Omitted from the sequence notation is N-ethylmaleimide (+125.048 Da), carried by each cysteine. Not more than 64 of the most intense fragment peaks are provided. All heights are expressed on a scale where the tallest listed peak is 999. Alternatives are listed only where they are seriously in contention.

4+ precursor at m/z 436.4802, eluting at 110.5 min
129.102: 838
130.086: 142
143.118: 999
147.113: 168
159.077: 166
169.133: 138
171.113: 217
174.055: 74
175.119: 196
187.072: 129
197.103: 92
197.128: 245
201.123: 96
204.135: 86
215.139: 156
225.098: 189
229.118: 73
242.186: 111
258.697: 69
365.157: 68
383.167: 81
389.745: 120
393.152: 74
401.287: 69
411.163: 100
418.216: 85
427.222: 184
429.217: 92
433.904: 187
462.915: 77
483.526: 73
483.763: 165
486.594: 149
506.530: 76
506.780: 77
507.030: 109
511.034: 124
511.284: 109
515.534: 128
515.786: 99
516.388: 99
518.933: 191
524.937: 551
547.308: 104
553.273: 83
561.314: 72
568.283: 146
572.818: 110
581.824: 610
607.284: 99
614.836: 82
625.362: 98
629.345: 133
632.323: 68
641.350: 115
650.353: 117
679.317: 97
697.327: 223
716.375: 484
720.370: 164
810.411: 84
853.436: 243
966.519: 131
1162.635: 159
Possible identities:
  AVDASHPVIHSCIIR - confident
Modifications: only the fixed ones | Molecular formula: C76H123N23O22S | Theoretical neutral mass: 1741.8934 Da | Precursor mass error: -1.0 ppm | Share of listed intensity explained: 56% | Backbone bonds with an ion: 11 of 14 | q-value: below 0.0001 | From protein: N(Alpha)-acetyltransferase 15/16, isoform A (Naa15-16, Q9VWI2) | Residues: 705-719 | Species: Drosophila melanogaster | Observed mass: 1741.892 Da
Peak identities:
129.102: 838 n/a
130.086: 142 n/a
143.118: 999 a2
147.113: 168 n/a
159.077: 166 internal AS
169.133: 138 internal PV-CO
171.113: 217 b2
174.055: 74 n/a
175.119: 196 y1
187.072: 129 internal DA
197.103: 92 internal SH-CO
197.128: 245 internal PV
201.123: 96 n/a
204.135: 86 n/a
215.139: 156 n/a
225.098: 189 internal SH
229.118: 73 n/a
242.186: 111 n/a
258.697: 69 n/a
365.157: 68 n/a
383.167: 81 n/a
389.745: 120 n/a
393.152: 74 n/a
401.287: 69 y3
411.163: 100 internal DASH
418.216: 85 y6-H2O++
427.222: 184 y6++
429.217: 92 n/a
433.904: 187 y10+++
462.915: 77 y11+++
483.526: 73 n/a
483.763: 165 y7++
486.594: 149 y12+++
506.530: 76 n/a
506.780: 77 n/a
507.030: 109 n/a
511.034: 124 n/a
511.284: 109 n/a
515.534: 128 n/a
515.786: 99 n/a
516.388: 99 n/a
518.933: 191 n/a
524.937: 551 y13+++
547.308: 104 n/a
553.273: 83 n/a
561.314: 72 n/a
568.283: 146 n/a
572.818: 110 y9-H2O++
581.824: 610 y9++
607.284: 99 n/a
614.836: 82 n/a
625.362: 98 n/a
629.345: 133 y4
632.323: 68 n/a
641.350: 115 y10-H2O++
650.353: 117 y10++
679.317: 97 n/a
697.327: 223 n/a
716.375: 484 y5
720.370: 164 n/a
810.411: 84 n/a
853.436: 243 y6
966.519: 131 y7
1162.635: 159 y9

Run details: The sample under study is from Drosophila melanogaster. Conditions of this sample: strain: S2R+; material: cells; genotype: control knockdown (lacZ dsRNA). The digesting enzyme was trypsin. These are HCD spectra acquired on Q Exactive Plus.